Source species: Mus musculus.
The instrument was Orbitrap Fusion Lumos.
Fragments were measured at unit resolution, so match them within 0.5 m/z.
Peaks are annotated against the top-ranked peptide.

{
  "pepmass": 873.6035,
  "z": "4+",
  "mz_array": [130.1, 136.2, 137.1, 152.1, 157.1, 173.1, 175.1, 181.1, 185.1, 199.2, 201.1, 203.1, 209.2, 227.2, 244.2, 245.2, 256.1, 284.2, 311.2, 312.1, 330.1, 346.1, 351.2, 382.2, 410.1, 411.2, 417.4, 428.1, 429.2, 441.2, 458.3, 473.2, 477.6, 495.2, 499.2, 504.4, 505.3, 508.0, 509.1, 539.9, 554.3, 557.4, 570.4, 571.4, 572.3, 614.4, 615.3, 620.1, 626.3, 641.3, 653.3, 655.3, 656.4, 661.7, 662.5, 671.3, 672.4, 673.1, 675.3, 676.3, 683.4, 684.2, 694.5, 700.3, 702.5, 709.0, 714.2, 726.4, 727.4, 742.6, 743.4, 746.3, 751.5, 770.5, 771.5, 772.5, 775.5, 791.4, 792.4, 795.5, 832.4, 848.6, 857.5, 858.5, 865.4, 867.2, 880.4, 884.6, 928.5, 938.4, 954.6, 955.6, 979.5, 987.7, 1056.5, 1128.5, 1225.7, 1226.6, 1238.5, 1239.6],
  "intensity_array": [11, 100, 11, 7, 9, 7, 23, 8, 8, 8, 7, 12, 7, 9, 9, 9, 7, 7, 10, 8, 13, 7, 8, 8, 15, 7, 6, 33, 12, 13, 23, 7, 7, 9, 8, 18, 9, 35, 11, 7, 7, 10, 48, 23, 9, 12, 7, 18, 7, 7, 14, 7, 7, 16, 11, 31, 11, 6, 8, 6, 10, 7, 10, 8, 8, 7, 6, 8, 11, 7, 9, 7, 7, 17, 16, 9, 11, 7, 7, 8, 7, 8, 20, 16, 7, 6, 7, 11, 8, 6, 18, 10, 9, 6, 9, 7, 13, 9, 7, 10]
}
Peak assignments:
* 175.1 = y1
* 181.1 = y2^2
* 441.2 = y3-NH3 or b8-H3PO4^2
* 458.3 = y3
* 557.4 = y4
* 614.4 = y5
* 655.3 = b6-H3PO4
* 671.3 = y6
* 672.4 = y6 13C
* 770.5 = y7
* 857.5 = y8
* 954.6 = y9
* 955.6 = y9 13C
* 1128.5 = y11
* 1225.7 = y12
* 1226.6 = y12 13C
Likeliest peptide: GT[Phospho]PVHT[Phospho]PKES[Phospho]PAGT[Phospho]PNPT[Phospho]PPSSPSVGGVPWR [60%]; or GT[Phospho]PVHTPKES[Phospho]PAGT[Phospho]PNPT[Phospho]PPSS[Phospho]PSVGGVPWR [15%]; or GTPVHT[Phospho]PKES[Phospho]PAGT[Phospho]PNPT[Phospho]PPSS[Phospho]PSVGGVPWR [5%]; or anything else [20%]
Observed mass: 3490.385 Da